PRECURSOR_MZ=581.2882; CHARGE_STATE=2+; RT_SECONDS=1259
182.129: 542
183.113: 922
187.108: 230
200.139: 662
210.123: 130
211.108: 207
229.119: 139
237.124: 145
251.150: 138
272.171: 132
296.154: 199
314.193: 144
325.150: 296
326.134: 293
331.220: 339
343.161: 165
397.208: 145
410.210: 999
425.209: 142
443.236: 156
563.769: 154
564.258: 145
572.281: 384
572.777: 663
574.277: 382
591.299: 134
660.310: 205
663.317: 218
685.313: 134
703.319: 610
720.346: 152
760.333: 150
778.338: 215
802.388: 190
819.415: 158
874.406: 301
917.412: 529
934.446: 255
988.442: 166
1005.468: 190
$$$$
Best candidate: QVDVEMERR
Probability: 99%
Not ruled out: none
Theoretical neutral mass: 1160.5608 Da; Bond coverage: 5 of 8; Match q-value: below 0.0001; Protein match: Uncharacterized protein (LMXM_33_3710, E9B5G2); Residues whose order the peaks leave open: Q1-V2, M6-E7
Annotated peaks: 410.210 -> y6(2+), 572.777 -> parent-NH3(2+), 200.139 -> a2, 703.319 -> y5-NH3, 917.412 -> y7-NH3, 572.281 -> parent-H2O(2+), 574.277 -> y4-NH3, 331.220 -> y2, 325.150 -> b3-H2O, 326.134 -> b3-NH3, 934.446 -> y7, 211.108 -> b2-NH3, 296.154 -> y4(2+), 802.388 -> y6-NH3, 343.161 -> b3, 819.415 -> y6, 443.236 -> y3-NH3, 720.346 -> y5, 314.193 -> y2-NH3, 229.119 -> int. VE, 591.299 -> y4, 210.123 -> b2-H2O

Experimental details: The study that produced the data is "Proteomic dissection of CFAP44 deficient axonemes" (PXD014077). The material is from Leishmania mexicana MHOM/GT/2001/U1103. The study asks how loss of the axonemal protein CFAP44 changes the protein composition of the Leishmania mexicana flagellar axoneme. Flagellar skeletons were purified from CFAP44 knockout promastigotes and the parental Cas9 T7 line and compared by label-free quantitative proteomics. Recorded for this sample: strain: MHOM/GT/2001/U1103 Cas9 T7; material: flagellar skeletons (axonemes) of promastigotes; genotype: parental (Cas9 T7); extract: detergent- and salt-insoluble flagellar skeleton fraction. Protein digestion was performed with trypsin. Tandem mass spectra were obtained on Q Exactive by means of HCD fragmentation.